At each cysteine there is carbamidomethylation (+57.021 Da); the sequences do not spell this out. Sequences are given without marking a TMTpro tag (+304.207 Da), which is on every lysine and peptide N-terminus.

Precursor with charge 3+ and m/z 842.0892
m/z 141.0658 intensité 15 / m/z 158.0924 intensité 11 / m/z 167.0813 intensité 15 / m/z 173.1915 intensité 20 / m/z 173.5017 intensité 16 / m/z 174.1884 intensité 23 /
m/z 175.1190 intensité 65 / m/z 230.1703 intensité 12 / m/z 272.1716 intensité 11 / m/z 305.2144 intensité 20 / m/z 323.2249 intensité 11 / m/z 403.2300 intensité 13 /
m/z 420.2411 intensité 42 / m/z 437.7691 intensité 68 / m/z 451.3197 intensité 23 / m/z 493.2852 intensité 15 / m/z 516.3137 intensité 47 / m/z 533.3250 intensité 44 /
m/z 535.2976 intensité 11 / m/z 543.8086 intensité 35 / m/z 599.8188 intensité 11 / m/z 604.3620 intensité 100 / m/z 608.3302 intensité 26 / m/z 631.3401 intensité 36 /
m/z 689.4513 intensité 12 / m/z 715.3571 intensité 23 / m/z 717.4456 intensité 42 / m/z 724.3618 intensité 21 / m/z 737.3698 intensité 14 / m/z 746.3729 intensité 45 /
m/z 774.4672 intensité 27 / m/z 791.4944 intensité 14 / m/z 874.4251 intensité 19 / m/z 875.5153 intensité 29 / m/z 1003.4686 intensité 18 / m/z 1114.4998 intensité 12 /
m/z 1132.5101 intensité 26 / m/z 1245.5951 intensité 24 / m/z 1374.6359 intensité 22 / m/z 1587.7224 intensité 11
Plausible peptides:
- DIALGM[+15.9949]QTEIEEQDDILDR 0.90
PTMs: oxidation on M6
Molecular formula: C99[13C]7H175N25[15N]2O41S
Precursor error: +4.9 ppm
Explained intensity: 59%
Bonds covered: 15 of 18
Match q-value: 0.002
Protein: Synaptosomal-associated protein 29 (Snap29, Q9Z2P6)
Taxon: Rattus norvegicus
Measured neutral mass: 2523.246 Da
Peaks accounted for: y1 +R = 175.12 | y3 +LD = 403.23 | y4 +I = 516.31 | y5 +D = 631.34 | y6 +D = 746.37 | y7 +Q = 874.43 | y8 +E = 1003.47 | y9 +E = 1132.51 | y10 +I = 1245.60 | y11 +E = 1374.64 | b1 +D = 420.24 | b2 +I = 533.33 | b3 +A = 604.36 | b4 +L = 717.45 | b5 +G = 774.47 | y1-NH3 = 158.09 | y9-H2O = 1114.50 | a4 = 689.45 | intact tag = 305.21

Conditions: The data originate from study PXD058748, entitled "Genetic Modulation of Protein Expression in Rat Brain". The sample derives from Rattus norvegicus. The sample: material: whole brain. Digested with trypsin. The spectra come from Orbitrap Fusion, and fragmentation was by HCD.